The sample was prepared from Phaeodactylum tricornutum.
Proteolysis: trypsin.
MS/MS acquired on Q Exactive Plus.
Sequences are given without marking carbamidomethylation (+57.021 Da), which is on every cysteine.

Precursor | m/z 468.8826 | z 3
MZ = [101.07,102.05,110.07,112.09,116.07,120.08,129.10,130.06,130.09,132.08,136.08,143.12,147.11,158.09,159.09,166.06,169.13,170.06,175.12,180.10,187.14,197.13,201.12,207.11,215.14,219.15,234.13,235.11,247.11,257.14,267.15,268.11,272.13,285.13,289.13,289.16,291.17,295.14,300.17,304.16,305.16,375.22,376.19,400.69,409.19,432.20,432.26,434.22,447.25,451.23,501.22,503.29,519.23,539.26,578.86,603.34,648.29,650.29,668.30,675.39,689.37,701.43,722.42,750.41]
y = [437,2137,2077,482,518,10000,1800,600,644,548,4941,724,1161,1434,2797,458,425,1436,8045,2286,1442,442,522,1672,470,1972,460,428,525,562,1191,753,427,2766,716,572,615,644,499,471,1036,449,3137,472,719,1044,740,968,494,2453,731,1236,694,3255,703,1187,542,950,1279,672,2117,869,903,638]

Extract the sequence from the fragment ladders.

Neutral mass 1403.626 Da (precursor m/z 468.8826, 3+).

Beginning at water plus a proton (19.018), read the y ions from the C-terminus:
y1 175.12: +156.10 = R
y2 289.16: +114.04 = N
y3 376.19: +87.03 = S
y4 539.26: +163.07 = Y
y5 668.30: +129.04 = E
Whole peptide (MH+) minus the last y ion: 736.33 = a gap of unknown composition

From the N-terminus, the b series, with one proton (1.007) as its origin:
b2 285.13: +284.12 = possibly F + H (order not shown)
b3 432.20: +147.07 = F
b4 519.23: +87.03 = S

The complement of y 668.30 lies 218.11 from b 519.23: possibly A + F (order not shown)

Reading, N- to C-terminus: [284.12]FS[218.11]EYSNR (unresolved stretches are given as masses).

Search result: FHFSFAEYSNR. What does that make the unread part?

The gap of 284.12 is FH, calculated 284.127.
The gap of 218.11 is FA, calculated 218.106.
The peptide's calculated mass is 1403.626 Da.

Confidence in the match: confident, 99%
Annotated peaks: 175.12: y1; 289.16: y2; 376.19: y3; 539.26: y4; 668.30: y5; 285.13: b2; 432.20: b3; 519.23: b4; 158.09: y1-NH3; 272.13: y2-NH3; 650.29: y5-H2O; 501.22: b4-H2O; 648.29: b5-H2O; 257.14: a2; 207.11: internal-FS-CO; 235.11: internal-FS; 102.05: imm(E); 110.07: imm(H); 112.09: imm(R-NH3); 120.08: imm(F); 136.08: imm(Y)